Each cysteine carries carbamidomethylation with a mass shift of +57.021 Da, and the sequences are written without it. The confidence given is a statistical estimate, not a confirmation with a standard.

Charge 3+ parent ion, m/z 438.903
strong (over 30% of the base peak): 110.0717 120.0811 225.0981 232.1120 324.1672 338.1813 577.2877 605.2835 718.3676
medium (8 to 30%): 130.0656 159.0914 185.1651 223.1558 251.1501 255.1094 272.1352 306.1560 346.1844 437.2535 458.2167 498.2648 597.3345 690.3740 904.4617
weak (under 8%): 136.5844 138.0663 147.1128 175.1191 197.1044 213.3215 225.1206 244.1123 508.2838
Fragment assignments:
* 498.2648 = y5
* 597.3345 = y6 +V
* 272.1352 = b2 +DR
* 458.2167 = b3 +W
* 605.2835 = b4 +F
* 718.3676 = b5 +L
* 904.4617 = b7 +VS
* 255.1094 = b2-NH3
* 577.2877 = a4
* 690.3740 = a5
* 197.1044 = int(SH-CO)
* 223.1558 = int(HI-CO)
* 225.0981 = int(SH)
* 251.1501 = int(HI)
* 306.1560 = int(VSH-H2O)
* 324.1672 = int(VSH)
* 338.1813 = int(SHI)
* 437.2535 = int(LVSH)
* 110.0717 = immonium H
* 120.0811 = immonium F
* 159.0914 = immonium W
Candidates:
1. DRWFLVSHIAA (0.99)
Modified residues: none
Elemental formula: C62H91N17O15
Calculated mass: 1313.6881 Da
Share of listed intensity explained: 81%
Neutral mass: 1313.687 Da
Order taken from the database: D1-R2, H8-A11

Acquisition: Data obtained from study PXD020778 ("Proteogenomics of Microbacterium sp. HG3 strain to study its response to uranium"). Biological source: Microbacterium sp. Proteolytic enzyme: trypsin. Acquired on Q Exactive HF.